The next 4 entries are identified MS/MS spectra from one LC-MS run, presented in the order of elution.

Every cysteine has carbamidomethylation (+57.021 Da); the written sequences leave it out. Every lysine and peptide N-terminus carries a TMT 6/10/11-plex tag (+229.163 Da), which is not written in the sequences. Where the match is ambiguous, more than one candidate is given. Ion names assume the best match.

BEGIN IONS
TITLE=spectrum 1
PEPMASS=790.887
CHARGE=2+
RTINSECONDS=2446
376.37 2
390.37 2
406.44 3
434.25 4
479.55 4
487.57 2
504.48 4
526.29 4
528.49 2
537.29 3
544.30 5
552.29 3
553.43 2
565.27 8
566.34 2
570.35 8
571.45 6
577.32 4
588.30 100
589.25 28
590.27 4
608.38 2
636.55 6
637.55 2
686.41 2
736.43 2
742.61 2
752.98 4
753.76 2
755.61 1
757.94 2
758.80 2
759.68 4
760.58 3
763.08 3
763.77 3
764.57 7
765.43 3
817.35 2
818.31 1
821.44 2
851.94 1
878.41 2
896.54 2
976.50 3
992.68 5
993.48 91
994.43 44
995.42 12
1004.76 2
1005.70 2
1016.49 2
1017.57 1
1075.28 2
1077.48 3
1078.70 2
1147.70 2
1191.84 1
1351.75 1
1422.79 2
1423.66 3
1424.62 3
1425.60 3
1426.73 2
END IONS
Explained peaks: 588.30 -> y6, 1016.49 -> y11, 434.25 -> b2, 565.27 -> b3, 821.44 -> b6, 878.41 -> b7, 993.48 -> b8, 570.35 -> y6-H2O, 976.50 -> b8-NH3, 537.29 -> a3, 566.34 -> b3 isotope, 589.25 -> y6 isotope, 994.43 -> b8 isotope, 1017.57 -> y11 isotope
Sequences that fit:
  GFMAQGGDPTGTGR, 99%

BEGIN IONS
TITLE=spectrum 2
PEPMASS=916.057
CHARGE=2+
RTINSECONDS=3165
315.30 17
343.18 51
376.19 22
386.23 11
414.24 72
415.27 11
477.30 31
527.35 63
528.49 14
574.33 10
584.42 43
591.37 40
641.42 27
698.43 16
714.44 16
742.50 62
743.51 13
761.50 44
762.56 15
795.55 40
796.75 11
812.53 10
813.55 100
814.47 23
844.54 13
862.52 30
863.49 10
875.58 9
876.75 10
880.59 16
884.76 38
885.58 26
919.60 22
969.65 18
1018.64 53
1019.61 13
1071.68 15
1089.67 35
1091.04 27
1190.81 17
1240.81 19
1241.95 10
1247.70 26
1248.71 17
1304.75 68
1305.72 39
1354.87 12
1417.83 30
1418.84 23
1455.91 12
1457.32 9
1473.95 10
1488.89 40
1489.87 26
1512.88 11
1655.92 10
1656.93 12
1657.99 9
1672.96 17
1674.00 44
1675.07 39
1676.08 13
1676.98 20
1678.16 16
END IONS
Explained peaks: 376.19 -> y1, 477.30 -> y2, 591.37 -> y3, 761.50 -> y5, 862.52 -> y6, 919.60 -> y7, 1018.64 -> y8, 1089.67 -> y9, 1190.81 -> y10, 1247.70 -> y11, 1304.75 -> y12, 1417.83 -> y13, 1488.89 -> y14, 343.18 -> b1, 414.24 -> b2, 527.35 -> b3, 584.42 -> b4, 641.42 -> b5, 742.50 -> b6, 813.55 -> b7, 969.65 -> b9, 1240.81 -> b12, 1354.87 -> b13, 1455.91 -> b14, 574.33 -> y3-NH3, 844.54 -> y6-H2O, 1071.68 -> y9-H2O, 795.55 -> b7-H2O, 315.30 -> a1, 386.23 -> a2, 714.44 -> a6, 415.27 -> b2 isotope, 528.49 -> b3 isotope, 762.56 -> y5 isotope, 796.75 -> b7-H2O isotope, 814.47 -> b7 isotope, 863.49 -> y6 isotope, 1019.61 -> y8 isotope, 1241.95 -> b12 isotope, 1248.71 -> y11 isotope, 1305.72 -> y12 isotope, 1418.84 -> y13 isotope, 1489.87 -> y14 isotope
Sequences that fit:
  LALGGTAVGTGLNTK, 99%

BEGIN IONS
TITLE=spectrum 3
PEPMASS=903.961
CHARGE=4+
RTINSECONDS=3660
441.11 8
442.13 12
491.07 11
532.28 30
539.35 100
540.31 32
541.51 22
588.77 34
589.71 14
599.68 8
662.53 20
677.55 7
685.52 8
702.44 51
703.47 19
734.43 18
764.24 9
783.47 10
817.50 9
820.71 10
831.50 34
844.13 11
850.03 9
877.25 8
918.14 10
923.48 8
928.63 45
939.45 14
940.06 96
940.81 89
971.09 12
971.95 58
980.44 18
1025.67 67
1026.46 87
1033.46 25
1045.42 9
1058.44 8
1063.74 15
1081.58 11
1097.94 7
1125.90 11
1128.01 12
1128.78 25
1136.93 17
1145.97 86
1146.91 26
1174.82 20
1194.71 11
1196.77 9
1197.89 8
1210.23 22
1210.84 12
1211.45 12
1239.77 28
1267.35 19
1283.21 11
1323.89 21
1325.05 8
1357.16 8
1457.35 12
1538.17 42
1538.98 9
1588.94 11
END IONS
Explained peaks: 442.13 -> y4, 539.35 -> y5, 702.44 -> y6, 831.50 -> y7, 1145.97 -> y18²⁺, 764.24 -> y18³⁺, 1210.23 -> y19²⁺, 734.43 -> b5, 441.11 -> b6²⁺, 980.44 -> b7, 1081.58 -> b8, 1194.71 -> b9, 662.53 -> b10²⁺, 940.06 -> b13²⁺, 1045.42 -> b15²⁺, 1174.82 -> b17²⁺, 1538.17 -> b23²⁺, 540.31 -> y5 isotope, 703.47 -> y6 isotope
Sequences that fit:
  TGDACM(ox)VTLEPTKPLCVESFAEYPPLGR, 90%

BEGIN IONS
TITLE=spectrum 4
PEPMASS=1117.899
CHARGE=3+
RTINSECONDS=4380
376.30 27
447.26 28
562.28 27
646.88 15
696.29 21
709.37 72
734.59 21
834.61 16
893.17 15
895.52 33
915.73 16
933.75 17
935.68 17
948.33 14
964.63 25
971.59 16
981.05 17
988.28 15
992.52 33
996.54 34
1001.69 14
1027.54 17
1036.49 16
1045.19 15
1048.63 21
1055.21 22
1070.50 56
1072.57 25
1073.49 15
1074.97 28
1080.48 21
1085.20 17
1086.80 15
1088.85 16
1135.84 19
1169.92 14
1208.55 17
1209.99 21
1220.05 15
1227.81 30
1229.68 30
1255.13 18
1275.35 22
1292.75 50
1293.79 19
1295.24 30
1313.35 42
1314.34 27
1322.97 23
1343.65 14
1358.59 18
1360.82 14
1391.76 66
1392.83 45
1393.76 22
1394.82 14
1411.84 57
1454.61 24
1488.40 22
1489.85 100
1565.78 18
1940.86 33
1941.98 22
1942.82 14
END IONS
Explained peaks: 376.30 -> y1, 447.26 -> y2, 562.28 -> y3, 709.37 -> y4, 895.52 -> y6, 996.54 -> y7, 1411.84 -> y11, 981.05 -> y16²⁺, 1080.48 -> y18²⁺, 834.61 -> b6, 1292.75 -> b10, 646.88 -> b10²⁺, 1565.78 -> b13, 1940.86 -> b16, 1208.55 -> y9-H2O, 1220.05 -> b21-H2O²⁺, 1313.35 -> b23-H2O²⁺, 1391.76 -> b11 or y23²⁺, 1293.79 -> b10 isotope, 1941.98 -> b16 isotope
Sequences that fit:
  GILGYTEDDVVSSDFIGQTETSVFDAK, 90%

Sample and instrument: Origin (species): Pelagomonas calceolata. Cell pellets lysed, proteins reduced, alkylated, trypsin digested, C18 desalted, TMT10plex labelled with pooled reference channels, five sets fractionated by high-pH C18 and analysed on an LTQ Orbitrap Velos. Experimental condition: strain: CCMP1756; material: cells; medium: Aquil synthetic seawater; mixed conditions: iron replete, deplete and resupply at high and low light, day and night, plus pooled reference; fraction: 9. The digest was prepared with trypsin. Precursors were fragmented using CID; instrument: LTQ Orbitrap Velos. The fragment scans are low resolution (about ±0.5 m/z).